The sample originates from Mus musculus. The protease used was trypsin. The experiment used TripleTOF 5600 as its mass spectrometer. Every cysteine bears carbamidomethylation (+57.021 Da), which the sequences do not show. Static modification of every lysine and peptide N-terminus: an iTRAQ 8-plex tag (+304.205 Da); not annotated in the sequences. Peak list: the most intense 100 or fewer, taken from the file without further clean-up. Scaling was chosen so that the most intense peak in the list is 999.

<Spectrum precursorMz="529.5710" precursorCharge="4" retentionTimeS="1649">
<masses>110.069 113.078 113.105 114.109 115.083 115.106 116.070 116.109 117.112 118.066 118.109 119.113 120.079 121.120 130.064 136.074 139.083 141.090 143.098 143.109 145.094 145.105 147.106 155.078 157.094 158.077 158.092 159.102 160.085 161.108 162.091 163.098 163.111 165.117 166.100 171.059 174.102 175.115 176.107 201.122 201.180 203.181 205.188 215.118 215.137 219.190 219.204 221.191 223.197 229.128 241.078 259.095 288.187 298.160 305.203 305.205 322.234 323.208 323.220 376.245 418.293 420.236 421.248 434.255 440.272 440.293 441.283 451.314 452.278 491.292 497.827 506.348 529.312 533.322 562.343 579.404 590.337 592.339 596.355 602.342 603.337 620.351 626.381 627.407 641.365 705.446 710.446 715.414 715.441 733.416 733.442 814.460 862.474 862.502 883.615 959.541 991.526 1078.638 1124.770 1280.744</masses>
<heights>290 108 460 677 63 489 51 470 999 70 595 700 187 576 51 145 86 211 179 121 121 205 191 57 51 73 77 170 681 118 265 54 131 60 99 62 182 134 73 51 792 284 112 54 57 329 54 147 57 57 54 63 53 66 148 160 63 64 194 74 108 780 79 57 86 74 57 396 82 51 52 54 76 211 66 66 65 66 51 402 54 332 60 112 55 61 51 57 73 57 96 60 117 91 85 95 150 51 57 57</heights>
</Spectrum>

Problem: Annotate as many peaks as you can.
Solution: 113.105 reporter ion, 114.109 reporter ion, 115.106 reporter ion, 116.109 reporter ion, 117.112 reporter ion, 118.109 reporter ion, 119.113 reporter ion, 121.120 reporter ion, 420.236 b1, 451.314 y1, 497.827 y3-NH3++, 506.348 y3++, 533.322 b2, 602.342 b3-H2O, 620.351 b3, 627.407 y5++, 705.446 a4, 715.441 b4-H2O, 733.442 b4, 862.474 b5, 883.615 y2, 991.526 b6, 1124.770 y4

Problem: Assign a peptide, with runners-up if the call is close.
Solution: {"DLSLEEIQKK": "99%"}